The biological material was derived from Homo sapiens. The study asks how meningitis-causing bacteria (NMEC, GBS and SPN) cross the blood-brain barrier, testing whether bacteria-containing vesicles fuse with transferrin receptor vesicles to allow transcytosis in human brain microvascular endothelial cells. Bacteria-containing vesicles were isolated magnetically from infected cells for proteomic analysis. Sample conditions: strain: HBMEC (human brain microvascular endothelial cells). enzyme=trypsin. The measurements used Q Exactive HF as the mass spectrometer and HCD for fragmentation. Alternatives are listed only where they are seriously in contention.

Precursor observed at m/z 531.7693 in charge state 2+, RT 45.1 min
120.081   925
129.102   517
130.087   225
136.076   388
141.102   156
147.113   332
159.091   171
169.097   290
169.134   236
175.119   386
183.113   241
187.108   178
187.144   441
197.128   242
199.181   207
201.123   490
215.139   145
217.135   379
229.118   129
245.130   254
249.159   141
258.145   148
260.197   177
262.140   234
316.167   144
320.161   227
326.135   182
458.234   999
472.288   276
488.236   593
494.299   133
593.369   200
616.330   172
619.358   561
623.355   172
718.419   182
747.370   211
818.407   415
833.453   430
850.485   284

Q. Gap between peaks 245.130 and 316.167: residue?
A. The residue matching the gap of 71.037 is alanine (A), residue mass 71.037.

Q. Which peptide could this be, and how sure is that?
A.
1. FPAMKPEDK, probability 0.99

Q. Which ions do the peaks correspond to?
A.
* 147.113 = y1
* 262.140 = y2
* 488.236 = y4
* 616.330 = y5
* 747.370 = y6
* 818.407 = y7
* 458.234 = y8 2+
* 245.130 = b2
* 316.167 = b3
* 129.102 = y1-H2O
* 130.087 = y1-NH3
* 217.135 = a2
* 120.081 = immonium F